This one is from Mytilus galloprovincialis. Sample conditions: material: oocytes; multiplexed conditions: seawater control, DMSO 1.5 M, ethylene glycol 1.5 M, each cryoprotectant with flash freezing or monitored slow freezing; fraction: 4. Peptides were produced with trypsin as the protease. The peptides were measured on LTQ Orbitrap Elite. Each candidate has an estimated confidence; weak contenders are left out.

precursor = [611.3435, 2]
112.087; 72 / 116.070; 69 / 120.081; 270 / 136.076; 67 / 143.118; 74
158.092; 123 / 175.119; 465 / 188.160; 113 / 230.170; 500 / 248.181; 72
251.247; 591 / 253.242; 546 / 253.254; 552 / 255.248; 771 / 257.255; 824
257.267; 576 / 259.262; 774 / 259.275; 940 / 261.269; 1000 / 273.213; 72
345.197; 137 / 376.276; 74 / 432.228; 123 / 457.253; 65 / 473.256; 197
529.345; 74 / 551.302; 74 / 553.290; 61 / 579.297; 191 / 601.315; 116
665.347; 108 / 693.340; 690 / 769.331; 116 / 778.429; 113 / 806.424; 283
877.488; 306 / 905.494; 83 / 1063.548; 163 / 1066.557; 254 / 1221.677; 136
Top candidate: (+229.16)-DSFNIVAAR - almost certain, 99%
Modifications: a TMT 6/10/11-plex tag on the N-terminus
Monoisotopic mass: 1220.6716 Da
Backbone bonds with an ion: 7 of 8
Protein: Uncharacterized protein (MGAL_10B041942, A0A8B6ED70)
Location: 98-106
Organism: Mytilus galloprovincialis
Neutral mass: 1220.672 Da
Order taken from the database: none
Annotated peaks:
- 175.119: y1
- 529.345: y5
- 877.488: y8
- 345.197: b1
- 432.228: b2
- 579.297: b3
- 693.340: b4
- 806.424: b5
- 905.494: b6
- 158.092: y1-NH3
- 551.302: a3
- 665.347: a4
- 778.429: a5
- 1221.677: p
- 112.087: Imm-R-NH3
- 120.081: Imm-F
- 230.170: tag ion